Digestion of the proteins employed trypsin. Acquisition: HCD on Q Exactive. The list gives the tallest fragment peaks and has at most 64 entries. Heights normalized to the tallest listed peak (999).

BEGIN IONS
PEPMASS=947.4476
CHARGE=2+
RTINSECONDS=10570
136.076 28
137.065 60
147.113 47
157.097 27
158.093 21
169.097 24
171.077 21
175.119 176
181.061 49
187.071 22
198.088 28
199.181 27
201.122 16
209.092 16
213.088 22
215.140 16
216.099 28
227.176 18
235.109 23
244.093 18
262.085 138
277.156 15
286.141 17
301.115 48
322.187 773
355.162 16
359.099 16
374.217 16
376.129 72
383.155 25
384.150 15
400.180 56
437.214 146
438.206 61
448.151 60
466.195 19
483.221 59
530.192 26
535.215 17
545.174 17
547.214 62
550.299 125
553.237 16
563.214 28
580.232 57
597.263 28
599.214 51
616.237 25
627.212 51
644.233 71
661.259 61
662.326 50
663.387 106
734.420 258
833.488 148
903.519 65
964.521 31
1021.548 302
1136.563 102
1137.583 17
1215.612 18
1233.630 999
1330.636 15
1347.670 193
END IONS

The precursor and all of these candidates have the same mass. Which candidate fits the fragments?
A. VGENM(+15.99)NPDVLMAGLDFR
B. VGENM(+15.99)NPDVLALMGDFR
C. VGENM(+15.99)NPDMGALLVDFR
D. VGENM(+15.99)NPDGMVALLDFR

D: VGENM(+15.99)NPDGMVALLDFR. Totals of matched b and y ions: 13 for A, 12 for B, 13 for C and 16 for D.

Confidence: very high
Ion assignments:
y11 1233.630
y2 322.187
y9 1021.548
y6 734.420
y12 1347.670
y1 175.119
y7 833.488
y3 437.214
NM(+15.99) internal 262.085
y4 550.299
y5 663.387
NM(+15.99)N internal 376.129
b6-NH3 644.233
b5 547.214
b6 661.259
GENM(+15.99) internal 448.151
b5-CH4SO 483.221
b4 400.180
GEN internal 301.115
y8 964.521
b6-CH4SO 597.263
EN-CO internal 216.099
LL-CO internal 199.181
b2 157.097
b5-NH3 530.192
b4-NH3 383.155
GE internal 187.071
PD internal 213.088
y1-NH3 158.093
EN internal 244.093
y11-H2O 1215.612
LL internal 227.176
b3 286.141
NPDG internal 384.150
y12-NH3 1330.636